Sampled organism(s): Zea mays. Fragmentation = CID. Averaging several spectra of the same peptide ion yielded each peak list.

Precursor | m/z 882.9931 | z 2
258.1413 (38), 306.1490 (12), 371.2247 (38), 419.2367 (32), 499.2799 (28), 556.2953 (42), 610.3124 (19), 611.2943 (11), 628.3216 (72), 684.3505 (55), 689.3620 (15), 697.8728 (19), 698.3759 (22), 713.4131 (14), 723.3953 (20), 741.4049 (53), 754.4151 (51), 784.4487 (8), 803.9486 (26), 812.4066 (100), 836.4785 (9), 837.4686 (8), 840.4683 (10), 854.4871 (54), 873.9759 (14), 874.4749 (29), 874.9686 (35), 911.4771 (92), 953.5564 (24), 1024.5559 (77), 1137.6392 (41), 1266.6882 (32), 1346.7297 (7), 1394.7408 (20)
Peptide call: SAVLQELLVQQHLMR
Certainty: 0.99
Not ruled out: nothing close
Modifications: none
Elemental formula: C77H133N23O22S
Bond coverage: 11 of 14
Assignments: 419.2367 -> y3 | 556.2953 -> y4 | 684.3505 -> y5 | 812.4066 -> y6 | 911.4771 -> y7 | 1024.5559 -> y8 | 1137.6392 -> y9 | 1266.6882 -> y10 | 1394.7408 -> y11 | 697.8728 -> y11 2+ | 754.4151 -> y12 2+ | 803.9486 -> y13 2+ | 258.1413 -> b3 | 371.2247 -> b4 | 499.2799 -> b5 | 628.3216 -> b6 | 741.4049 -> b7 | 854.4871 -> b8 | 953.5564 -> b9 | 1346.7297 -> b12 | 689.3620 -> y11-NH3 2+ | 610.3124 -> b6-H2O | 611.2943 -> b6-NH3 | 723.3953 -> b7-H2O | 836.4785 -> b8-H2O | 837.4686 -> b8-NH3 | 713.4131 -> a7 | 873.9759 -> precursor-H2O 2+ | 874.4749 -> precursor-NH3 2+ | 698.3759 -> y11 2+ M+1 | 874.9686 -> precursor-NH3 2+ M+1